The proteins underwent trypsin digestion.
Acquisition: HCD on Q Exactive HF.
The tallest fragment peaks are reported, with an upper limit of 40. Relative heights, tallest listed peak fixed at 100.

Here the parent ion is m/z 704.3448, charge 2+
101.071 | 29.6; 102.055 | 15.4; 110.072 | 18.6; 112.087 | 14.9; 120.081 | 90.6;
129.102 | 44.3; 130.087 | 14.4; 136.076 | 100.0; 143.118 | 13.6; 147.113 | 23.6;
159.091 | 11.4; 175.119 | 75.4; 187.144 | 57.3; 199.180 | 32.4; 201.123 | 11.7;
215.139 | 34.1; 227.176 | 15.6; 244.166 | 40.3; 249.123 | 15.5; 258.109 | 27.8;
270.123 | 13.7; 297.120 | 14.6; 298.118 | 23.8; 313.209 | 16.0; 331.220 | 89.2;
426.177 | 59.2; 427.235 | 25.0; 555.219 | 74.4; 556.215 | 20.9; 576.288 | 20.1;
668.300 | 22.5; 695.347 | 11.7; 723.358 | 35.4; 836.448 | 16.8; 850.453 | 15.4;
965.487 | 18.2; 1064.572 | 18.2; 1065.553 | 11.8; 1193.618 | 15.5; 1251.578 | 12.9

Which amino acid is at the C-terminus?
Arginine (R)

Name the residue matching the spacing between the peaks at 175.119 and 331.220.
It works out to 156.101, which fits arginine (R) (residue mass 156.101).

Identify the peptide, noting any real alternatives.
(pyro)-QWQELFFDRR
Confidence: 0.99

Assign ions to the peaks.
ion	m/z
Imm-F	120.08
y2	331.22
y1	175.12
b4	555.22
b3	426.18
y5-NH3	723.36
Imm-Q	101.07
internal QE	258.11
y6 2+	427.24
b2	298.12
b5	668.30
y4-NH3	576.29
y7-NH3	965.49
y6-NH3	836.45
y2-H2O	313.21
Imm-E	102.06
Imm-R-NH3	112.09
a2	270.12
Imm-W	159.09

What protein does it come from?
Acetolactate synthase (ilvB, A0ABU7IVJ8, Maribacter cobaltidurans), residues 495 to 504.